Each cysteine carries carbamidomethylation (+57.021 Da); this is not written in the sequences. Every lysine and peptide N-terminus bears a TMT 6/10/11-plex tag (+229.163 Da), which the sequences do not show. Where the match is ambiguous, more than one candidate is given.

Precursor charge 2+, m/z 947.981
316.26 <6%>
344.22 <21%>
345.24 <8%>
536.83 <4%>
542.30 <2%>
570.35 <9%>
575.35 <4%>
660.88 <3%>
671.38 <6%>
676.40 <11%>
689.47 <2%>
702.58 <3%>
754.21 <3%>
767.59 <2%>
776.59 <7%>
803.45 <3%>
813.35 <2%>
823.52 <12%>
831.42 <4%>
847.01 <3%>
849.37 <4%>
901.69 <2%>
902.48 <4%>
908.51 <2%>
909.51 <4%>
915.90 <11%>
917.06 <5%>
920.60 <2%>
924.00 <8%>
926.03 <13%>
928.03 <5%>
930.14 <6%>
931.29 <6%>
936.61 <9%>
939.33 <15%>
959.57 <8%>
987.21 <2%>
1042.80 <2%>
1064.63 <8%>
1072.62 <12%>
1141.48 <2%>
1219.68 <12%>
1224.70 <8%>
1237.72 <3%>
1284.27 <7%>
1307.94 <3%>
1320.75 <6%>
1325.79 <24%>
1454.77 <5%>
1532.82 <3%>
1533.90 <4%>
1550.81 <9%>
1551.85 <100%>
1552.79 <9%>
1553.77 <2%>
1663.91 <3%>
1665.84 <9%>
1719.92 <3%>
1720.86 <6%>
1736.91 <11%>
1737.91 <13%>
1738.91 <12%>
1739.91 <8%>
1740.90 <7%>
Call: NPETCQLFTTELGR
Assignment confidence: 99%
Formula: C78[13C]4H132N21[15N]O27S; Calculated mass: 1893.9458 Da; Share of listed intensity explained: 63%; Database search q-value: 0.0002; Measured neutral mass: 1893.947 Da
Assigned peaks: 575.35 -> y5, 676.40 -> y6, 823.52 -> y7, 936.61 -> y8, 1064.63 -> y9, 1224.70 -> y10, 1325.79 -> y11, 1454.77 -> y12, 1551.85 -> y13, 776.59 -> y13^2, 344.22 -> b1, 570.35 -> b3, 671.38 -> b4, 831.42 -> b5, 959.57 -> b6, 1072.62 -> b7, 1219.68 -> b8, 1320.75 -> b9, 1550.81 -> b11, 1663.91 -> b12, 1720.86 -> b13, 813.35 -> b5-H2O, 1532.82 -> b11-H2O, 316.26 -> a1, 542.30 -> a3, 803.45 -> a5, 939.33 -> p-H2O^2, 1552.79 -> y13 M+1

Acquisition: The sample comes from Homo sapiens. Recorded for this sample: run type: fraction series; strain: Jurkat; material: cells; health: T-cell acute lymphoblastic leukemia cell line; time: 4 hours; tmt channels: vehicle (DMSO) x3, ALV1 1 µM, ALV2 1 µM; fraction: 16. Peptides were generated by digestion with trypsin. Data were collected with CID fragmentation on Orbitrap Fusion Lumos. Expect fragment mass errors of up to 0.5 m/z.